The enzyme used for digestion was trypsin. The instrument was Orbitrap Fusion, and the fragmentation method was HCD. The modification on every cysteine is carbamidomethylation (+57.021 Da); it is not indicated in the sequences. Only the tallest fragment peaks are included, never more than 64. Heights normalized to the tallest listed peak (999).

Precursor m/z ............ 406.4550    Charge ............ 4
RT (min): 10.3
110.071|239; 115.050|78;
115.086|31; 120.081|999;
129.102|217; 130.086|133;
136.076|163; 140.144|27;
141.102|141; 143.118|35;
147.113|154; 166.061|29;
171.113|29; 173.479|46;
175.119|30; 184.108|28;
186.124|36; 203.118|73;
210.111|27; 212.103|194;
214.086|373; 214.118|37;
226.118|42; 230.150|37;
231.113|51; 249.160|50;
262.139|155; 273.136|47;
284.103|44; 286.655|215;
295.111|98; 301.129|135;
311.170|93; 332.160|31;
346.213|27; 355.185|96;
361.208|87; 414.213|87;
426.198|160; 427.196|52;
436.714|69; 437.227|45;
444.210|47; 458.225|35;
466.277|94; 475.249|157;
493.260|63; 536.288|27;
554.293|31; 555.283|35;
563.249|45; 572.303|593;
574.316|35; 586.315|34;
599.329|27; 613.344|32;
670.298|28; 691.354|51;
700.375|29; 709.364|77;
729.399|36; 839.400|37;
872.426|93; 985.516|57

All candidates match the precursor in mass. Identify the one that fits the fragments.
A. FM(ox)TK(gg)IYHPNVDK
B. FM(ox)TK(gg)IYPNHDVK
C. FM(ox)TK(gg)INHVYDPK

It's A: FM(ox)TK(gg)IYHPNVDK.

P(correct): 99%
Annotated peaks:
immonium H: 110.071
immonium F: 120.081
y_1-18: 129.102
y_1-17: 130.086
immonium Y: 136.076
y_1: 147.113
PN-28 internal: 184.108
NV-28 internal: 186.124
PN internal: 212.103
NV internal: 214.118
b_2-64: 231.113
y_2: 262.139
YH-28 internal: 273.136
y_5^2: 286.655
b_2: 295.111
YH internal: 301.129
PNV internal: 311.170
b_3-64: 332.160
y_6^2: 355.185
y_3: 361.208
IYH internal: 414.213
PNVD internal: 426.198
y_7^2: 436.714
y_4-17: 458.225
y_4: 475.249
y_8^2: 493.260
y_5-18: 554.293
y_5-17: 555.283
y_5: 572.303
y_6-18: 691.354
y_6: 709.364
y_7: 872.426
y_8: 985.516